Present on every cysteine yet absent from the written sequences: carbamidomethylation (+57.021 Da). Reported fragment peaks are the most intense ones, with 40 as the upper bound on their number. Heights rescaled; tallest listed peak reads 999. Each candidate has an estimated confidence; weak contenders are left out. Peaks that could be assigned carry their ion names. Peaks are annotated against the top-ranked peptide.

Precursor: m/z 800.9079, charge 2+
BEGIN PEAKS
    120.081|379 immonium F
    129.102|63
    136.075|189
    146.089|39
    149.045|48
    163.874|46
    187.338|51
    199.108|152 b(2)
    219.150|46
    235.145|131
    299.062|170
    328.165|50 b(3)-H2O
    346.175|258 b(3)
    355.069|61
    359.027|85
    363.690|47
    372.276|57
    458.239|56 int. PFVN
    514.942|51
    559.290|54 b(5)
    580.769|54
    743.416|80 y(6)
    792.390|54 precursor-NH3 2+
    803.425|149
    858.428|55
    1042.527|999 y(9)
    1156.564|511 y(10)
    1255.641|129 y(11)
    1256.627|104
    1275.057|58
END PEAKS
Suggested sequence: TPFVNPSDNLNLNR (fairly high)
Mods: none
Chemical formula: C69H109N21O23
Error: +0.5 ppm
Species: Flavobacterium johnsoniae
Observed mass: 1599.801 Da
Stretches of unproven order: T1-P2, P6-D8, N9-R14

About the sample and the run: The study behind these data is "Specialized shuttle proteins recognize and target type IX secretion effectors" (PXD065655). Species: Flavobacterium johnsoniae. Digested with trypsin. Tandem mass spectra were obtained on Q Exactive Plus. Charge deconvolution was applied to those fragments whose charge was readable.